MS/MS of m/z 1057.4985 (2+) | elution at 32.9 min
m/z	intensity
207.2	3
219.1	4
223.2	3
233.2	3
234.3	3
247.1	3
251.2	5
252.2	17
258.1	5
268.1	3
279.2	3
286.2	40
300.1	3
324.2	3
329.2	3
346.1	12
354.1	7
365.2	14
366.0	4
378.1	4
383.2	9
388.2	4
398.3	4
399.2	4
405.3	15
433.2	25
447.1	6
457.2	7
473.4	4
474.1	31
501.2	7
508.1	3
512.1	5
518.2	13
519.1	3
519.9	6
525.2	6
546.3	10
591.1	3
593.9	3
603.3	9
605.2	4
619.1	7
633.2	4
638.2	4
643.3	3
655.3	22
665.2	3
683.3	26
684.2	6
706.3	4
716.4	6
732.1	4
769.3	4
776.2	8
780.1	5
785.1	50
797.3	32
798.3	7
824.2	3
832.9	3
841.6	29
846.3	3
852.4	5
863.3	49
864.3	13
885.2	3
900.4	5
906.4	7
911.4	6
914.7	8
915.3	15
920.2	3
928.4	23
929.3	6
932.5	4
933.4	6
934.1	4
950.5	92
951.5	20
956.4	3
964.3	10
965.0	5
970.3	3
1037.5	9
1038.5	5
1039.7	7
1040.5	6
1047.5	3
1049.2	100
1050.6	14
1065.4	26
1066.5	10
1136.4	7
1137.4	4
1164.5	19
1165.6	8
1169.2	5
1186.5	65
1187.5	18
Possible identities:
* GEVFLHNMHVSPYEQGNR, probability 0.99
Modifications: none; Elemental formula: C92H136N28O28S; Theoretical neutral mass: 2112.9800 Da; Error: +1.2 ppm; Matched intensity: 63%; Cleavages seen: 12 of 17; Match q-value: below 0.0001; From protein: SsrA-binding protein (smpB, O32230); Protein positions: 56-73
Peak assignments:
258.1	a3
268.1	b3-H2O
286.2	b3
346.1	y3
433.2	b4
457.2	y4-NH3
474.1	y4
518.2	a5
546.3	b5
603.3	y5
655.3	a6
665.2	b6-H2O
683.3	b6
684.2	b6 isotope
769.3	a7
785.1	y13++
797.3	b7
798.3	b7 isotope
841.6	y14++
846.3	y7-NH3
863.3	y7
864.3	y7 isotope
900.4	a8
911.4	b8-NH3
915.3	y15++
928.4	b8
929.3	b8 isotope
933.4	y8-NH3
950.5	y8
951.5	y8 isotope
1037.5	a9
1065.4	b9
1066.5	b9 isotope
1164.5	b10
1165.6	b10 isotope
1186.5	y10
1187.5	y10 isotope

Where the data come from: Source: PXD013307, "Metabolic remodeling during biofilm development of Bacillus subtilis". Sample from Bacillus subtilis subsp. subtilis NCIB 3610 = ATCC 6051 = DSM 10. Conditions of this sample: strain: NCIB 3610; material: pellicle biofilm cells; time: 28 h. The sample was digested using trypsin. MS/MS fragmentation: HCD. Fragment tolerance: 0.5 m/z.